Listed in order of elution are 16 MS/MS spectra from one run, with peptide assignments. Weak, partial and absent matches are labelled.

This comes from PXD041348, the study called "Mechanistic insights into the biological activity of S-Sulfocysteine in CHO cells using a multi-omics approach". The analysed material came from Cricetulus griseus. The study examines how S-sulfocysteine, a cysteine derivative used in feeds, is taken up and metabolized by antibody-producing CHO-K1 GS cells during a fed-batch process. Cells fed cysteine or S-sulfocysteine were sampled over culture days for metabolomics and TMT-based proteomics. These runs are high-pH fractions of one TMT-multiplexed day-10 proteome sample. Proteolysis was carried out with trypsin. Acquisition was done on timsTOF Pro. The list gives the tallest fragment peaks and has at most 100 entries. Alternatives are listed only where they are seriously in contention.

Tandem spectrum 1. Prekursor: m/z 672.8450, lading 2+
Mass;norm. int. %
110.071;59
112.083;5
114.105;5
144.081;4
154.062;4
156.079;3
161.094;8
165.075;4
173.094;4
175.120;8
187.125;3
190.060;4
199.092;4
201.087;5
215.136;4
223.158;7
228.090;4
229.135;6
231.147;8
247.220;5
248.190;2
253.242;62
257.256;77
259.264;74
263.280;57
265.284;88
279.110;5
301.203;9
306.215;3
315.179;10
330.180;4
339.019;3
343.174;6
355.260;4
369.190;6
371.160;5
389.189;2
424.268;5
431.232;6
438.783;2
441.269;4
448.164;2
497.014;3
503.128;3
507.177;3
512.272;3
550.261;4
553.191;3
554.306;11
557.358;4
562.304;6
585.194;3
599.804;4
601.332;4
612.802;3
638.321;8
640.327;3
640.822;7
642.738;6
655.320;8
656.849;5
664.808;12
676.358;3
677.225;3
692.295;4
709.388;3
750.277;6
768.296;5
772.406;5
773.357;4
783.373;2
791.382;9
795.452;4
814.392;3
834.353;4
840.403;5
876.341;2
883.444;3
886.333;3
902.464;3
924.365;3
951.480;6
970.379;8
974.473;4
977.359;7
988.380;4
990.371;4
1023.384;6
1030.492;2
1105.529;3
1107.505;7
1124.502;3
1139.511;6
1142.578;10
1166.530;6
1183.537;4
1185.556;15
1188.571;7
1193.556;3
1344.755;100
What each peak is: imm. H 110.071, y1 175.120, b7-H2O(2+) 512.272, y4 554.306, b4 676.358, y6 783.373, b5 791.382, y7 840.403
Sequence: (+304.21)-AEGNDHIER (confidence 90%)
PTMs: a TMTpro tag on the N-terminus
Bond coverage: 5 of 8
Neutral mass: 1343.675 Da
Residues the ladder does not order: A1-E2, H6-E8

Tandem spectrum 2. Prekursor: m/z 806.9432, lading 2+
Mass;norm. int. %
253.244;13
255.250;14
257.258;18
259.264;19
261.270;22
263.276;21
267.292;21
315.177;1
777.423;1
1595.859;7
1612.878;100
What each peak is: precursor 1612.878
Sequence: (+304.21)-AEK(+304.21)EEENR (confidence 60%)
Neutral mass: 1611.872 Da

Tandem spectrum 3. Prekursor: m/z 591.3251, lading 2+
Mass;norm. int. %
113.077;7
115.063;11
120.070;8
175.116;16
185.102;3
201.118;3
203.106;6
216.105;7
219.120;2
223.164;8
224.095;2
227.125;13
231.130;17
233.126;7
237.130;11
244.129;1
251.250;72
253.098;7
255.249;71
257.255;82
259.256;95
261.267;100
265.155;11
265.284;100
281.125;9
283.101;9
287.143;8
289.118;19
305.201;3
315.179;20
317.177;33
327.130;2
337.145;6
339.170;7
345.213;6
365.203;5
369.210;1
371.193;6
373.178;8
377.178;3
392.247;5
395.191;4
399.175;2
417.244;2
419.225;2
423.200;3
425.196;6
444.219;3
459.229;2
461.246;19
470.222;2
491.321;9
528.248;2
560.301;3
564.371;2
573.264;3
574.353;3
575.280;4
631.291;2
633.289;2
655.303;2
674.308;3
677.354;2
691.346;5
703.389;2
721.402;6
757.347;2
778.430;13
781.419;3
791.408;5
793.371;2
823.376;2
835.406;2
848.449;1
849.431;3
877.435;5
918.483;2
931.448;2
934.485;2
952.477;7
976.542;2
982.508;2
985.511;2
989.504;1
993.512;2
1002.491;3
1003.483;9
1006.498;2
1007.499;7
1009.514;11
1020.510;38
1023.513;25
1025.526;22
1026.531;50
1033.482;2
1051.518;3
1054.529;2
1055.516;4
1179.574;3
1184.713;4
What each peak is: y1 175.116, y5(2+) 231.130, y3-H2O 315.179, b1 392.247, y5-NH3 444.219, y5 461.246, b2 491.321, a3 564.371, y6-NH3 573.264, b3-H2O 574.353, y7-NH3 674.308, y7 691.346, b4-H2O 703.389, b4 721.402, b5 778.430, b7-H2O 918.483, b8-H2O 989.504
Sequence: (+304.21)-SVTEGASAR (confidence 90%)
PTMs: a TMTpro tag on the N-terminus
Bond coverage: 5 of 8
Neutral mass: 1180.636 Da
Residues the ladder does not order: T3-E4, A6-A8

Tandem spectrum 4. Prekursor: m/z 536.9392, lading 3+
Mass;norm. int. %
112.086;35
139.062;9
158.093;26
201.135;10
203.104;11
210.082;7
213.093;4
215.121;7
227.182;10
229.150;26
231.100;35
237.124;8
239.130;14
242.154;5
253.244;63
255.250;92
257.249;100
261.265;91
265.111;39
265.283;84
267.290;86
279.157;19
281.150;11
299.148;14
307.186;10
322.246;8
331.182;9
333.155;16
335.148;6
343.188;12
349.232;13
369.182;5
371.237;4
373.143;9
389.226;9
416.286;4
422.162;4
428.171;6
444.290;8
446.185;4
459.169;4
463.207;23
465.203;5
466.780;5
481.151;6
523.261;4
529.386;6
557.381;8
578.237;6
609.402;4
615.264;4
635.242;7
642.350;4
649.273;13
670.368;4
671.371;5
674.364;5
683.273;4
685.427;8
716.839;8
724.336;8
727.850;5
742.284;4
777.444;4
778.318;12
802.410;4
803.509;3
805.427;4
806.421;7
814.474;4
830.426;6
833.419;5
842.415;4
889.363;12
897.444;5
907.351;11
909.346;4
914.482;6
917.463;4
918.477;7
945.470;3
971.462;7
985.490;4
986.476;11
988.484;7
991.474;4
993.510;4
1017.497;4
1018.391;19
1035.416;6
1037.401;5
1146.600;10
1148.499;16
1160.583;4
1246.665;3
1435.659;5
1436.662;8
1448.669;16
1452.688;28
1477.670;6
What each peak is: imm. R-NH3 112.086, y1-NH3 158.093, y2 335.148, y3-NH3 446.185, y3 463.207, b2-NH3 557.381, y4 578.237, y5 649.273, b3-NH3 685.427, y6 778.318, b4-NH3 814.474, y7-H2O 889.363, y7 907.351, y8-NH3 1018.391, y8 1035.416, b7 1146.600, y9 1148.499
Sequence: (+304.21)-RLQEEADQC(+57.02)R (confidence 90%)
PTMs: a TMTpro tag on the N-terminus and carbamidomethylation on C9
Bond coverage: 8 of 9
Neutral mass: 1607.796 Da
Residues the ladder does not order: C9-R10

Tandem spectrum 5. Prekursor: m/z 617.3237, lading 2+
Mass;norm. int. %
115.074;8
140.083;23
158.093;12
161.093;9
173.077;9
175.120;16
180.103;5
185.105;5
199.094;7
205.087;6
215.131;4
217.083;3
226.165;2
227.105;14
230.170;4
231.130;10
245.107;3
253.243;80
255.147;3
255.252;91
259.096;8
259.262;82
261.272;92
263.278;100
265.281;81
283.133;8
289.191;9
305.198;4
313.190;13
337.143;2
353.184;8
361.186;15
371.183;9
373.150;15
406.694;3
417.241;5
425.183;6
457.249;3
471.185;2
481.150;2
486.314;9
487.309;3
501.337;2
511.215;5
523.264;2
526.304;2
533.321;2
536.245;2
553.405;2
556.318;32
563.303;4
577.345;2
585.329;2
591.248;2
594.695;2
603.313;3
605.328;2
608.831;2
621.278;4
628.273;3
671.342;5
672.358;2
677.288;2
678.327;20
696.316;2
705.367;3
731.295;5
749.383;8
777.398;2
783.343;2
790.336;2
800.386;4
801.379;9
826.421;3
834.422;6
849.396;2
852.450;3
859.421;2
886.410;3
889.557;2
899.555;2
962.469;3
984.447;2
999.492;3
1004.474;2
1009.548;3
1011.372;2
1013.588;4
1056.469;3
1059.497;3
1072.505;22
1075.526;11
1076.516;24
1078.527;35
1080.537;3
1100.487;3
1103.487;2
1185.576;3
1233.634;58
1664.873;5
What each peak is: y1-NH3 158.093, y1 175.120, y2-NH3 255.147, y4 457.249, y5 556.318, b2 563.303, y6 671.342, b3 678.327, b4 777.398, y7 800.386, b5 834.422, b6 962.469, precursor 1233.634
Sequence: (+304.21)-EEDVGQPR (confidence 90%)
PTMs: a TMTpro tag on the N-terminus
Bond coverage: 7 of 7
Neutral mass: 1232.633 Da
Residues the ladder does not order: none

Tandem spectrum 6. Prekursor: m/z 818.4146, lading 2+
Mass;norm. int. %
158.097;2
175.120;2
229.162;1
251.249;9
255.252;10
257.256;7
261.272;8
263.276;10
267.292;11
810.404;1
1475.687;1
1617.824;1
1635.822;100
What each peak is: y1 175.120, precursor 1635.822
Sequence: (+304.21)-EQQQSEANELR (confidence 60%)
Neutral mass: 1634.815 Da

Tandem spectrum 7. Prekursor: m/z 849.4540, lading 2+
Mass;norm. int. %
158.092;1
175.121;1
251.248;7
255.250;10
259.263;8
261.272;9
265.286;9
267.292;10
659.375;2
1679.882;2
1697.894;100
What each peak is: y1-NH3 158.092, y1 175.121, y6 659.375, precursor 1697.894
Sequence: (+304.21)-TETSSTQQVAVSR (confidence 60%)
Neutral mass: 1696.893 Da

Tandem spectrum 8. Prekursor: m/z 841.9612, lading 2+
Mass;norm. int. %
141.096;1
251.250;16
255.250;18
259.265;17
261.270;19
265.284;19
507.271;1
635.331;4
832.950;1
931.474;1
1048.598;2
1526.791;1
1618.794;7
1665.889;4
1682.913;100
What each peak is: b2 507.271, b3 635.331, precursor-H2O(2+) 832.950, b6 931.474, y7 1048.598, precursor 1682.913
Sequence: (+304.21)-DSQPAQTAEK(+304.21) (confidence 90%)
PTMs: a TMTpro tag on the N-terminus and a TMTpro tag on K10
Bond coverage: 3 of 9
Neutral mass: 1681.908 Da
Residues the ladder does not order: D1-S2, P4-Q6, T7-K10

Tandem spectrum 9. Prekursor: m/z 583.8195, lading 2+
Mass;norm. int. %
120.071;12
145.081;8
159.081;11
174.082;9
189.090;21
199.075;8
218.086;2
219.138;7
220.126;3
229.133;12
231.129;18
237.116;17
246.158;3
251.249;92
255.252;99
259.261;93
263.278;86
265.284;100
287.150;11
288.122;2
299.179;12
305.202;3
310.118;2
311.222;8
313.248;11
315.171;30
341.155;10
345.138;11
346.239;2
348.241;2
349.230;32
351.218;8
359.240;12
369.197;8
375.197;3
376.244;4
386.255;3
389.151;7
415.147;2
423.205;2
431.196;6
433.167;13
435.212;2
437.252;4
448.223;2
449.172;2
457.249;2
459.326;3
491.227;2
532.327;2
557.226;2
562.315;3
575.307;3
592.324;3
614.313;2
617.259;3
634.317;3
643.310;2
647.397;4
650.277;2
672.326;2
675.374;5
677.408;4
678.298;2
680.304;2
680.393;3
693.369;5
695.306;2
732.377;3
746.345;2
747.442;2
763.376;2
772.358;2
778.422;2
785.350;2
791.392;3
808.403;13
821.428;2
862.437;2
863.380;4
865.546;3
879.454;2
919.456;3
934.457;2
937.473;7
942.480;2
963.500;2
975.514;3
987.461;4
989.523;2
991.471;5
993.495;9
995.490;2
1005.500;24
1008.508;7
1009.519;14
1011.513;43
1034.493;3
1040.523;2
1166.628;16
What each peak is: y3 359.240, y4-NH3 457.249, y5 575.307, b3 592.324, b4-H2O 675.374, b4 693.369, y7 791.392, b5 808.403, b6 879.454, precursor 1166.628
Sequence: (+304.21)-ASETDALR (confidence 90%)
PTMs: a TMTpro tag on the N-terminus
Bond coverage: 5 of 7
Neutral mass: 1165.624 Da
Residues the ladder does not order: S2-E3, L7-R8

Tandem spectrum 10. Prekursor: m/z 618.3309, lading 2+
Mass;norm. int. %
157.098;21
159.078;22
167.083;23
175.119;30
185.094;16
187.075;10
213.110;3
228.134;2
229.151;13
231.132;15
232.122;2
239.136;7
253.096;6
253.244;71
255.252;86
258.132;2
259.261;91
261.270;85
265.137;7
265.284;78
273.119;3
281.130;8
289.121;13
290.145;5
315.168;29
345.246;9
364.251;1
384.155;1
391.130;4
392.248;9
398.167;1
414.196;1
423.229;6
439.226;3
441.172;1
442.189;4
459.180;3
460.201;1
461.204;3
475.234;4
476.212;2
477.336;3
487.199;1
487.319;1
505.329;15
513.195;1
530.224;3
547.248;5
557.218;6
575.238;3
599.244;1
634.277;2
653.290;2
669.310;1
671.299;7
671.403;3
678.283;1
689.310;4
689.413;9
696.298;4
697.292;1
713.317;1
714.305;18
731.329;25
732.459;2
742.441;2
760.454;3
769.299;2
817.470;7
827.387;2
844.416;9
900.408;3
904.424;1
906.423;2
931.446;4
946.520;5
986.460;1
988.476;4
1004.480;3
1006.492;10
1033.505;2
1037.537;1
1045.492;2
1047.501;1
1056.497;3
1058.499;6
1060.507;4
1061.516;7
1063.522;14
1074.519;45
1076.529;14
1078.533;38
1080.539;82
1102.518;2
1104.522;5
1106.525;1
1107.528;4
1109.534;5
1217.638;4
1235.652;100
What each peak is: y1 175.119, y2-NH3 273.119, y2 290.145, a1 364.251, b1 392.248, y8-NH3(2+) 414.196, y4-NH3 459.180, y4 476.212, a2 477.336, b2-H2O 487.319, b2 505.329, y5-NH3 530.224, y5 547.248, y6 634.277, b4-H2O 671.403, b4 689.413, y7-H2O 713.317, y7-NH3 714.305, y7 731.329, a5 732.459, b5-H2O 742.441, b5 760.454, b6 817.470, y8-NH3 827.387, y8 844.416, b7 946.520, precursor 1235.652
Sequence: (+304.21)-SLPSAGEDR (confidence 90%)
PTMs: a TMTpro tag on the N-terminus
Bond coverage: 8 of 8
Neutral mass: 1234.647 Da
Residues the ladder does not order: none

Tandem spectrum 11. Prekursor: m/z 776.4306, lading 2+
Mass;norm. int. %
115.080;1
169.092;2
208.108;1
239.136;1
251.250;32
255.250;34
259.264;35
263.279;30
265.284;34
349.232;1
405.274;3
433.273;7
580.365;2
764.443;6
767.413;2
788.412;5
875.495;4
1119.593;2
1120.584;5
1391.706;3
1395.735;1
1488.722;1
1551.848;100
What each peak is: a1 405.274, b1 433.273, y4 764.443, precursor-H2O(2+) 767.413, b4 788.412, y5-H2O 875.495, y7 1119.593, precursor 1551.848
Sequence: (+304.21)-QPEEPESK(+304.21) (confidence 90%)
PTMs: a TMTpro tag on the N-terminus and a TMTpro tag on K8
Bond coverage: 2 of 7
Neutral mass: 1550.847 Da
Residues the ladder does not order: P2-E4, P5-K8

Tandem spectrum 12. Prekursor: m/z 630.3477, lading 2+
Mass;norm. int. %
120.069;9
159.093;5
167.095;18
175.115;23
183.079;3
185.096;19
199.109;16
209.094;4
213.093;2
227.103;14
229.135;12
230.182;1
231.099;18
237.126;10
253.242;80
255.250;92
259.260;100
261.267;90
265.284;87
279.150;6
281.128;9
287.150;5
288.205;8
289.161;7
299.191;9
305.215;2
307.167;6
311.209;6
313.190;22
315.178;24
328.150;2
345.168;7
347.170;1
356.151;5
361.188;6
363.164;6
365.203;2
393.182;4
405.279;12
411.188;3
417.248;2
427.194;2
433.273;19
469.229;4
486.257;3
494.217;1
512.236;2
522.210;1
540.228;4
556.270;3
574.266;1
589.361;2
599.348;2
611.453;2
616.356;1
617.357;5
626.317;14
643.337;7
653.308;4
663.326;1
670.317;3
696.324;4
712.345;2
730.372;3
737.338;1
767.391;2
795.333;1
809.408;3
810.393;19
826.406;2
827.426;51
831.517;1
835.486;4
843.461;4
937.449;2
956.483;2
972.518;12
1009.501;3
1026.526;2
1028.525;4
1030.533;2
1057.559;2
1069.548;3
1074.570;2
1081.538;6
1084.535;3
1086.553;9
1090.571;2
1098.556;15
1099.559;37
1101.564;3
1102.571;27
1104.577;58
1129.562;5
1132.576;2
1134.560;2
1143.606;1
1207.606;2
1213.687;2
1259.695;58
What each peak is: y2 288.205, tag ion 305.215, a1 405.279, y3 417.248, b1 433.273, a3 589.361, b3-H2O 599.348, b3 617.357, y5-NH3 626.317, y5 643.337, y6 730.372, y7-H2O 809.408, y7-NH3 810.393, y7 827.426, b5 843.461, precursor 1259.695
Sequence: (+304.21)-QPSPEELR (confidence 90%)
PTMs: a TMTpro tag on the N-terminus
Bond coverage: 5 of 7
Neutral mass: 1258.681 Da
Residues the ladder does not order: P4-E5, L7-R8

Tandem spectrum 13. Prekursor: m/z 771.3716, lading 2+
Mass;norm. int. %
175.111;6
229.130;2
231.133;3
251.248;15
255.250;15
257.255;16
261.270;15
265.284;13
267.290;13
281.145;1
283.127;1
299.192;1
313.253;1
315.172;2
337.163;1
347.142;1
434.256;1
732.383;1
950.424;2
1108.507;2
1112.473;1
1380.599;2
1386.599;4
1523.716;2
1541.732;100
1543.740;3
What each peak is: y2-NH3 229.130, b1 434.256, y7 732.383, y10 1108.507, b7 1112.473, precursor 1541.732
Sequence: (+304.21)-ESC(+57.02)EC(+57.02)AAALAR (confidence 90%)
PTMs: a TMTpro tag on the N-terminus, carbamidomethylation on C3 and carbamidomethylation on C5
Bond coverage: 3 of 10
Neutral mass: 1540.729 Da
Residues the ladder does not order: S2-E4, C5-A7, A8-R11

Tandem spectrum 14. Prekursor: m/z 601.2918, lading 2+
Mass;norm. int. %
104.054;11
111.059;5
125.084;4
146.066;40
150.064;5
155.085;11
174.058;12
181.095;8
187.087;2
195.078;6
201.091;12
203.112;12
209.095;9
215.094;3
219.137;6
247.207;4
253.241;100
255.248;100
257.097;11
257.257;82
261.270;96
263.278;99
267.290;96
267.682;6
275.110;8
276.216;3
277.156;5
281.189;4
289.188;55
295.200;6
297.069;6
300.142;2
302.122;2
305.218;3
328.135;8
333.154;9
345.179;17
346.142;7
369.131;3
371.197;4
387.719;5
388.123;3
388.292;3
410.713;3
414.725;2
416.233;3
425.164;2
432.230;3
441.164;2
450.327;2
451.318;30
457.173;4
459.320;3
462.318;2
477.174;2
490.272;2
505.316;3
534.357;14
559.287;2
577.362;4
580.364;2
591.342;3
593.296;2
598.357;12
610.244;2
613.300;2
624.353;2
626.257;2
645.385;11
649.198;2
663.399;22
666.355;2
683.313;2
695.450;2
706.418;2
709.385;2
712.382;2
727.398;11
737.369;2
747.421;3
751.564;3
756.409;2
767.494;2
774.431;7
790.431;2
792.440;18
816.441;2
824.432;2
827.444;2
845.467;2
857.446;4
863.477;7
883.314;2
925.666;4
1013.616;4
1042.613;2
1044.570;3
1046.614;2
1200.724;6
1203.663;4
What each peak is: imm. M 104.054, a1 146.066, b1 174.058, b2-H2O 257.097, b2 275.110, b3-H2O 328.135, b3 346.142, y1 451.318, b4-H2O 457.173, y2-CH4SO 534.357, y2 598.357, y3-CH4SO 663.399, y3-H2O 709.385, y3 727.398, y4-CH4SO 792.440, y5-CH4SO 863.477
Sequence: (+42.01)-MTAEEM(+15.99)K(+304.21) (confidence 90%)
PTMs: acetylation on the N-terminus, oxidation on M6 and a TMTpro tag on K7
Bond coverage: 6 of 6
Neutral mass: 1200.569 Da
Residues the ladder does not order: none

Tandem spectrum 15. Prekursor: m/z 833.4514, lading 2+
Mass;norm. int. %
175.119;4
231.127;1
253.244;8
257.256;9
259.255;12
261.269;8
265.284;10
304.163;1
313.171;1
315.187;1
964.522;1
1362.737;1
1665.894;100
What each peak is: y1 175.119, y2 304.163, b7 964.522, b11 1362.737, precursor 1665.894
Sequence: (+304.21)-SSVSEGILAVDER (confidence 90%)
PTMs: a TMTpro tag on the N-terminus
Bond coverage: 3 of 12
Neutral mass: 1664.888 Da
Residues the ladder does not order: S1-I7, L8-D11

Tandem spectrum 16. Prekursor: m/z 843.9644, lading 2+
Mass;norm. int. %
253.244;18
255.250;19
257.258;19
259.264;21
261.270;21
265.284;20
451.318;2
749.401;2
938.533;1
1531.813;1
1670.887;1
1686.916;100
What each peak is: y1 451.318, b4 749.401, y5 938.533, precursor 1686.916
Sequence: (+304.21)-SEIDMNEIK(+304.21) (confidence 90%)
PTMs: a TMTpro tag on the N-terminus and a TMTpro tag on K9
Bond coverage: 2 of 8
Neutral mass: 1685.914 Da
Residues the ladder does not order: S1-D4, M5-I8